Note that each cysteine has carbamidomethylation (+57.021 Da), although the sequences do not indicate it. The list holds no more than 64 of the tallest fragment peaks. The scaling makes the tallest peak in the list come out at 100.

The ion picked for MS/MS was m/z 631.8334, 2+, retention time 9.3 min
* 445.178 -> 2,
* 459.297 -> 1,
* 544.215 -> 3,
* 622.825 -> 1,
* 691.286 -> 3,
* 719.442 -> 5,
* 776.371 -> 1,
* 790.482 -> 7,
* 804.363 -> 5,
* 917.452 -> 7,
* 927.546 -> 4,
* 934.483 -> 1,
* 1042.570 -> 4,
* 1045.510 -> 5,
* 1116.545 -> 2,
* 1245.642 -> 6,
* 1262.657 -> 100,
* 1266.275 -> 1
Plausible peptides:
1. GYDHAFLLQAK 99%
Mods: none
Chemical formula: C59H87N15O16
Precursor error: +5.3 ppm
Backbone bonds with an ion: 9 of 10
Protein: Aldose 1-epimerase (galM, P0A9C3)
Location: 243-253
Order taken from the database: G1-Y2
Annotation:
* 445.178 -> 2 [n/a],
* 459.297 -> 1 [y4],
* 544.215 -> 3 [b5],
* 622.825 -> 1 [prec-H2O 2+],
* 691.286 -> 3 [b6],
* 719.442 -> 5 [y6],
* 776.371 -> 1 [a7],
* 790.482 -> 7 [y7],
* 804.363 -> 5 [b7],
* 917.452 -> 7 [b8],
* 927.546 -> 4 [y8],
* 934.483 -> 1 [n/a],
* 1042.570 -> 4 [y9],
* 1045.510 -> 5 [b9],
* 1116.545 -> 2 [b10],
* 1245.642 -> 6 [n/a],
* 1262.657 -> 100 [prec],
* 1266.275 -> 1 [n/a]

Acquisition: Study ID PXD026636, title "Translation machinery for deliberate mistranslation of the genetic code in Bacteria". Organism(s): Escherichia coli. Sample details: material: affinity-purified GFP-mCherry reporter protein; extract: trypsin and chymotrypsin digest. Protein cleavage by trypsin. Spectra from timsTOF Pro.